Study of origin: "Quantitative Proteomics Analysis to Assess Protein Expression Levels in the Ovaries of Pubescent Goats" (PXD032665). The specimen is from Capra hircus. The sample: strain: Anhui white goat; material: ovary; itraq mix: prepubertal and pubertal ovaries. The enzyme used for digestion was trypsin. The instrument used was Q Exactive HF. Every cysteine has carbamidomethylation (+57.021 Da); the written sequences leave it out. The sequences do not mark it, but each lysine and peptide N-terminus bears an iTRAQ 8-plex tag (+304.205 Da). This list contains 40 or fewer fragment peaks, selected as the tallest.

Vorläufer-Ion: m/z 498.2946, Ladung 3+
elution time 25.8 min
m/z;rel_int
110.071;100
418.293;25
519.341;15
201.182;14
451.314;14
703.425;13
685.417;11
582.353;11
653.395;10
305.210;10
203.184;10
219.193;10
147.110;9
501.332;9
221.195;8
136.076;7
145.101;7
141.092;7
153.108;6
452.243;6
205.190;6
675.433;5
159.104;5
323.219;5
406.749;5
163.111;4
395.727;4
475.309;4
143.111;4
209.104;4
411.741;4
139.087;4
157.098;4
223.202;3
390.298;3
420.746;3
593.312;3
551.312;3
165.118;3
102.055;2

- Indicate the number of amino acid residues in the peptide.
  Length: 8 residues.

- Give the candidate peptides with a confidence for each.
  ITPSHAMK (99%)

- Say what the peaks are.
  110.071 (Imm-H) | 209.104 (int(HA)) | 305.210 (intact tag) | 390.298 (a1) | 395.727 (y4^2) | 411.741 (b5-H2O^2) | 418.293 (b1) | 420.746 (b5^2) | 451.314 (y1) | 501.332 (b2-H2O) | 519.341 (b2) | 582.353 (y2) | 653.395 (y3) | 675.433 (a4) | 685.417 (b4-H2O) | 703.425 (b4)

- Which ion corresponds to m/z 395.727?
  At m/z 395.727: y4^2, corresponding to the last 4 residues (HAMK), charge 2+.